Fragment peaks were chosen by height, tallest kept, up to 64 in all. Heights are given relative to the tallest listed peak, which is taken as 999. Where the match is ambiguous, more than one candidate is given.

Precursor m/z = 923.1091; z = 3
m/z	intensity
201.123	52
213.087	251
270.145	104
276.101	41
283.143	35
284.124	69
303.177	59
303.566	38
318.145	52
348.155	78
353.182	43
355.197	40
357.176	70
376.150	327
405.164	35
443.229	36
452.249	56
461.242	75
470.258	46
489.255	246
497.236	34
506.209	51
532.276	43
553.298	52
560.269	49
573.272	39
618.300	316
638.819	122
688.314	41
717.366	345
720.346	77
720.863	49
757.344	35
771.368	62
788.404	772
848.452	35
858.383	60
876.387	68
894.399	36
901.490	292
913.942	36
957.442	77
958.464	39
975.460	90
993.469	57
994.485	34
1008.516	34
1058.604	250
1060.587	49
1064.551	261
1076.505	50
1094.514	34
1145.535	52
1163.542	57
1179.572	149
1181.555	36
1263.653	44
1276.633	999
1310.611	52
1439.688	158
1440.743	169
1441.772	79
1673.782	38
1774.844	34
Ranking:
  STVSLTC(pam)MVTSFYPDYIAVEWQR 0.99
Mods: propionamide on C7 | Elemental formula: C125H187N29O38S2 | Cleavages seen: 14 of 22 | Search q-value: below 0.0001 | Protein: Ig-like domain-containing protein (A0A3Q1M3L6) | Neutral mass: 2766.305 Da
Interpreted peaks: 1276.633 -> y10+, 788.404 -> y6+, 717.366 -> y5+, 376.150 -> int. YPD, 618.300 -> y4+, 901.490 -> y7+, 1064.551 -> y8+, 213.087 -> int. PD, 489.255 -> y3+, 1439.688 -> y11+, 1179.572 -> y9+, 638.819 -> y10++, 270.145 -> b3-H2O+, 975.460 -> b9-H2O+, 720.346 -> y11++, 357.176 -> b4-H2O+, 876.387 -> b8-H2O+, 771.368 -> y6-NH3+, 303.177 -> y2+, 1163.542 -> b11-H2O+, 993.469 -> b9+, 201.123 -> int. TV, 1310.611 -> b12-H2O+, 506.209 -> int. TC(pam)MV, 1076.505 -> b10-H2O+, 560.269 -> int. PDYIA, 470.258 -> b5-H2O+, 276.101 -> int. TC(pam), 1673.782 -> y13+, 1181.555 -> b11+, 894.399 -> b8+, 405.164 -> int. C(pam)MV, 1094.514 -> b10+, 1774.844 -> y14+

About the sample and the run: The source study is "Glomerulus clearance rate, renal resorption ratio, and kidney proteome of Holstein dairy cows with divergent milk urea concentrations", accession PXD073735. The sample is from Bos taurus. Kidney cortex and medulla powder was lysed, separated by SDS-PAGE, and each lane cut into 10 slices for in-gel trypsin digestion. Peptides were run on EASY-nLC 1200 C18 nanoLC with a Q Exactive HF Orbitrap; slice data merged per animal. Conditions of this sample: strain: German Holstein; material: kidney cortex and medulla; medium: total mixed ration, 15% crude protein. Proteins were proteolysed with trypsin. The mass spectrometer was Q Exactive HF.